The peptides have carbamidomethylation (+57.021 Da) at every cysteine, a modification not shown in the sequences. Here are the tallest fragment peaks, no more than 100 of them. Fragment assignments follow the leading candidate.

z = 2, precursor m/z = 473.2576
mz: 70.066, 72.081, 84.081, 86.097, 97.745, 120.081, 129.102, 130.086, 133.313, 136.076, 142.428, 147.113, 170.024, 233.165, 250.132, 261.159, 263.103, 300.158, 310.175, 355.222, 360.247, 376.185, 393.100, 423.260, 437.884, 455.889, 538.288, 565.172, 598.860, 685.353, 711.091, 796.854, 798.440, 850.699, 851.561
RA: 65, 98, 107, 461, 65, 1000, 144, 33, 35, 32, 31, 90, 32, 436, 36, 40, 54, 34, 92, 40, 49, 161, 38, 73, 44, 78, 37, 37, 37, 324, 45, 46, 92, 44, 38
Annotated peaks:
ion	m/z
y1	147.113
y2	310.175
y3	423.260
y4	538.288
y5	685.353
y6	798.440
b2	261.159
y1-H2O	129.102
y1-NH3	130.086
a2	233.165
int(FD)	263.103
int(LFD)	376.185
imm(K-NH3)	84.081
imm(L/I)	86.097
imm(F)	120.081
imm(Y)	136.076
Putative peptide: FLFDLYK
P(correct): 99%
Modifications: none
Theoretical neutral mass: 944.5008 Da
Share of listed intensity explained: 78%
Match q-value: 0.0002
Precursor neutral mass: 944.501 Da

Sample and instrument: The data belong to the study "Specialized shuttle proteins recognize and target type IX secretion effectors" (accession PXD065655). The sample is from Flavobacterium johnsoniae. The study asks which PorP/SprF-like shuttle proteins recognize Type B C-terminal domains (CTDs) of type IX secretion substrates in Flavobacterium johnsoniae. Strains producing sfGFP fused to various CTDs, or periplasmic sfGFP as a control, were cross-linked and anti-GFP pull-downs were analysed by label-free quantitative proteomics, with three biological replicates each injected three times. Experimental condition: strain: CJ1827 (streptomycin-resistant derivative of ATCC 17061); material: cell lysate; medium: Casitone Yeast Extract (CYE); extract: anti-GFP co-immunoprecipitation after DSSO cross-linking. Digestion protease: trypsin. Acquisition instrument: Q Exactive Plus. Fragment m/z values are singly charged equivalents where a charge could be assigned, and as recorded otherwise.